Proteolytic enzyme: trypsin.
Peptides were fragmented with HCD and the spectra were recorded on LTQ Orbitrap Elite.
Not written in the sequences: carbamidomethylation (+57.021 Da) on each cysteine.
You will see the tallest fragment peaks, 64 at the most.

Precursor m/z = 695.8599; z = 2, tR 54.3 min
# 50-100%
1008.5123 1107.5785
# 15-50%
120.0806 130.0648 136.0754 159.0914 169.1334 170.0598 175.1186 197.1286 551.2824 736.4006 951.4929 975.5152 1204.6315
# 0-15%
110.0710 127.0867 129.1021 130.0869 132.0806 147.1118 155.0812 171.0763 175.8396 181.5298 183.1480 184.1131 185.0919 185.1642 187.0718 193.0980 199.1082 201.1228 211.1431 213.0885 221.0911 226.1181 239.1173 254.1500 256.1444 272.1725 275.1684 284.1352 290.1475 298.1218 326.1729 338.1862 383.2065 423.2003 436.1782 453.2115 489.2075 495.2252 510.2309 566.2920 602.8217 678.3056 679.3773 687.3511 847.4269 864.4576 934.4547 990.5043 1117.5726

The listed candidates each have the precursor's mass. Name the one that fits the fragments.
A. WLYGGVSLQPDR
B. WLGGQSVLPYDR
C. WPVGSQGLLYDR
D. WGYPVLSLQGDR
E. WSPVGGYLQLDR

Choice C, WPVGSQGLLYDR.

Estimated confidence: 0.99
Annotated peaks: 136.0754 Imm-Y, 159.0914 Imm-W, 169.1334 internal PV-CO, 175.1186 y1, 197.1286 internal PV, 254.1500 internal PVG, 256.1444 a2, 284.1352 b2, 290.1475 y2, 383.2065 b3, 436.1782 y3-NH3, 453.2115 y3, 566.2920 y4, 602.8217 y11 2+, 679.3773 y5, 687.3511 prec-NH3 2+, 736.4006 y6, 847.4269 y7-NH3, 864.4576 y7, 934.4547 y8-NH3, 951.4929 y8, 990.5043 y9-H2O, 1008.5123 y9, 1107.5785 y10, 1204.6315 y11